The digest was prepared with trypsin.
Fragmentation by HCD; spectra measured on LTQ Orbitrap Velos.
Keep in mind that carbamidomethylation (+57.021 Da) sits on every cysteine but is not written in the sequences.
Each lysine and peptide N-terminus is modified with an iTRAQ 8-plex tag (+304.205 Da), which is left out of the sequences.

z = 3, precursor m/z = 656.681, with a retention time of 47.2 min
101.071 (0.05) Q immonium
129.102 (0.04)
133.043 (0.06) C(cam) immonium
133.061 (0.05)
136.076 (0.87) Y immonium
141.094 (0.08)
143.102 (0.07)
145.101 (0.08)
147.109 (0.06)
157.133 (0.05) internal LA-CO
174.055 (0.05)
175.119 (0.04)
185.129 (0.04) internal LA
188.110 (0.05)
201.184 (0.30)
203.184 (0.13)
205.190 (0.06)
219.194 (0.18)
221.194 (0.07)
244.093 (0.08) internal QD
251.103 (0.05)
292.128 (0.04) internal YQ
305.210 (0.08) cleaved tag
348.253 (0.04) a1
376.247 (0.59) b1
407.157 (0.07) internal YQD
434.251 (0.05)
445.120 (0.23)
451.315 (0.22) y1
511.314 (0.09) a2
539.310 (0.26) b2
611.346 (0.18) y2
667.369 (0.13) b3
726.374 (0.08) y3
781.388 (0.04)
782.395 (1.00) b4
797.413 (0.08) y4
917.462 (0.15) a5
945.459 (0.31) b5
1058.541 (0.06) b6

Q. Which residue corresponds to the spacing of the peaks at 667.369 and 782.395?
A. The gap is 115.026, which matches aspartate (D), residue mass 115.027.

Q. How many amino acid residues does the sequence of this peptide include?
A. Residues: 11.

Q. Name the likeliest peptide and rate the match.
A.
  AYQDYILADCK, probability 99%

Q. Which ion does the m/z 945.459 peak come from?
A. For m/z 945.459, the assignment is b5: the first 5 residues (AYQDY), charge 1+.

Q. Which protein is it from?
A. SHC SH2 domain-binding protein 1 (Shcbp1, A0A0G2K2J0, Rattus norvegicus), residues 84 to 94.